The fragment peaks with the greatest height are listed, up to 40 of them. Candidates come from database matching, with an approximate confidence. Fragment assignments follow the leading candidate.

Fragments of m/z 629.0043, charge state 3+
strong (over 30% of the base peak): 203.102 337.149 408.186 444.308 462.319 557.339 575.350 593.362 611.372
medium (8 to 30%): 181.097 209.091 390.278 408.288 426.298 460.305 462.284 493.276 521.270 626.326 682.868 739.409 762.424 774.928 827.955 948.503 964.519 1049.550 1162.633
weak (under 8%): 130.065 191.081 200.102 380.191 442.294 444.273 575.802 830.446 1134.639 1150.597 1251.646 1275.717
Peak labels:
mz,ion
203.102,y2
964.519,y9
1150.597,y10
575.802,y10^2
1251.646,y11
626.326,y11^2
682.868,y12^2
739.409,y13^2
774.928,y14^2
209.091,b2
337.149,b3
408.186,b4
521.270,b5
830.446,y15-NH3^2
191.081,b2-H2O
181.097,a2
380.191,a4
493.276,a5
200.102,internal QA
Putative peptide: [Gln->pyro-Glu]-QPQAIITWYKRGGSLPS - 99%
Mods: cyclisation to pyroglutamate on the N-terminus
Molecular formula: C87H133N23O24
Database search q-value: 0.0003
Protein match: Basement membrane-specific heparan sulfate proteoglycan core protein (HSPG2, P98160)
Protein positions: 2656-2672
Organism: Homo sapiens
Order taken from the database: Q1-P2, Y9-L15, P16-S17

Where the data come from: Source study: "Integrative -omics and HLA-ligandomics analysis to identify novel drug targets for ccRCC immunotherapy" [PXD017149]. Biological source: Homo sapiens. Conditions of this sample: material: tumor tissue; clinical group: clear cell renal cell carcinoma; extract: HLA class II peptides (Tü39 and L243 immunoprecipitation). No digest: the peptides were measured without adding a protease. For these measurements the instrument was LTQ Orbitrap and fragmentation was done by HCD.